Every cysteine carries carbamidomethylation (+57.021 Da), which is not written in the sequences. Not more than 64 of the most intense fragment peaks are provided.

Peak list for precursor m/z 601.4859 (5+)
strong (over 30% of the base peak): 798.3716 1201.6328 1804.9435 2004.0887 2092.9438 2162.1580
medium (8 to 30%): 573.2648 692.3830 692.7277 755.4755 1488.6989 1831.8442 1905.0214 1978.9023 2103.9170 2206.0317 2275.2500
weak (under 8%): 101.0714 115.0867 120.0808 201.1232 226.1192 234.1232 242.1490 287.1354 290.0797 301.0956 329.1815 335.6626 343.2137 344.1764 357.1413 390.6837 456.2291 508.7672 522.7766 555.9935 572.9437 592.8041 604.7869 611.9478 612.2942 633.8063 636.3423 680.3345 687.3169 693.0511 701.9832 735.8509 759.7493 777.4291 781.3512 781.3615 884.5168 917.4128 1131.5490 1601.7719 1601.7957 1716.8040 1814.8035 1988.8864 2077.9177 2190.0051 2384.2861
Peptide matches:
1. TERGEPQINFDDIELDDTDDRRPTR [very strong]
Theoretical neutral mass: 3002.3966 Da; Explained intensity: 35%; Bonds covered: 13 of 24; Source protein: Cell division protein DamX (damX, Q8X826); Precursor neutral mass: 3002.393 Da; Order taken from the database: T1-E5, L15-D16, T18-D20, R21-R25
Assignments: imm(Q) at 101.07; imm(F) at 120.08; b5^2 at 287.14; b6^2 at 335.66; y5^2 at 343.21; b7-18^2 at 390.68; b8^2 at 456.23; y8^2 at 508.77; y14^3 at 572.94; b5 at 573.26; y11^2 at 680.33; y12-18^2 at 735.85; b7-17 at 781.35; b7 at 798.37; y9 at 1131.55; y12 at 1488.70; y13 at 1601.80; y14 at 1716.80; y15-17 at 1814.80; y15 at 1831.84; y16 at 1978.90; y17 at 2092.94; y18 at 2206.03

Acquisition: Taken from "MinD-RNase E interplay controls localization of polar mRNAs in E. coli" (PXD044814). Taxonomy: Escherichia coli. Conditions of this sample: strain: chi1488 (minicell-producing); material: minicells (cell poles); extract: anti-GFP pull-down of MS2-GFP-bound RNA, on-bead tryptic digest. The digesting enzyme was trypsin. Measured on Q Exactive Plus. Charge deconvolution was applied to those fragments whose charge was readable.